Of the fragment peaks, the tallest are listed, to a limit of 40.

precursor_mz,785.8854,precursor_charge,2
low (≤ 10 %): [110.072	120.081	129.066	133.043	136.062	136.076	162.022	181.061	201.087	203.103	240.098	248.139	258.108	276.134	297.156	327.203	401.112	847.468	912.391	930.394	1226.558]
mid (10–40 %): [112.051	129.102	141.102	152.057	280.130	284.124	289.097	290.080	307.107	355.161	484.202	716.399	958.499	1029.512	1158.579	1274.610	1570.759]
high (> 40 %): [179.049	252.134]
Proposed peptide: QAPPEGSQDKTSPTK
Est. probability: 60%
Other contenders: other, 40%
Fragment ions: 129.102: y1-H2O+, 280.130: b3-NH3+, 297.156: b3+, 327.203: y3-H2O+, 1226.558: b12+, 1274.610: y12+

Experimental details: In terms of species, the sample is from Mus musculus. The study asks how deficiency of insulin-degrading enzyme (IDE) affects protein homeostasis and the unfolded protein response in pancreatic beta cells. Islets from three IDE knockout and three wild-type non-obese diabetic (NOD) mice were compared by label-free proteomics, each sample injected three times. Experimental condition: strain: NOD; material: pancreatic islets. Peptides were generated by digestion with trypsin. Data acquired on timsTOF. The peak lists were processed by MaxQuant, which moves fragments of known charge to their 1+ m/z.